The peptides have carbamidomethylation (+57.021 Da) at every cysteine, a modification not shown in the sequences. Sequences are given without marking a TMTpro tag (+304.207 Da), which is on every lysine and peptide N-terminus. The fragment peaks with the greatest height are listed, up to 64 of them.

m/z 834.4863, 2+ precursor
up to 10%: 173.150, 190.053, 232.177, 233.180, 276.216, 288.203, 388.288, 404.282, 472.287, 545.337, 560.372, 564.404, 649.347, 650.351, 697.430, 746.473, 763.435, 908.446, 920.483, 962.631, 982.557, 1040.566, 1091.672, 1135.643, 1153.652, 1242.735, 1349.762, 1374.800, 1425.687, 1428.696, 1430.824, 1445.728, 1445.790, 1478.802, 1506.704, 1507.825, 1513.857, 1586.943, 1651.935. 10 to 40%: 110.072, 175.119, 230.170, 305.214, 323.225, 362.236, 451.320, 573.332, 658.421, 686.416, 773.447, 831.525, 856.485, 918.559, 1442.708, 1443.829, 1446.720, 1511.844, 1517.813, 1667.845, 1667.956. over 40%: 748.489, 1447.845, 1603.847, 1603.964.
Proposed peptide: GPNISM(+15.99)PSLK [high, 99%]
Mods: oxidation on M6; Formula: C61[13C]14H128N14[15N]4O21S; Calculated monoisotopic mass: 1666.9573 Da; Mass error: +0.4 ppm; Explained intensity: 33%; Bond coverage: 7 of 9; Protein match: Neuroblast differentiation-associated protein AHNAK-like (LOC103049786, A0A9F3QUL8); Protein positions: 524-533
Annotation:
whole tag 305.214
b1 362.236
y1 451.320
a3 545.337
y2 564.404
b3 573.332
a4 658.421
b4 686.416
y4 748.489
b5 773.447
y5-CH4SO 831.525
b6-CH4SO 856.485
y6-CH4SO 918.559
b6 920.483
y6 982.557
b8-CH4SO 1040.566
b9-CH4SO 1153.652
y9-CH4SO 1242.735
p 1667.956

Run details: Sample source (organism): Python bivittatus. The sample: material: heart ventricle tissue; mixed: pooled feeding timepoints (TMT multiplex). Protein cleavage by trypsin. Spectra were acquired on Q Exactive HF-X. The software merged each recognised isotope cluster into one peak at charge 1.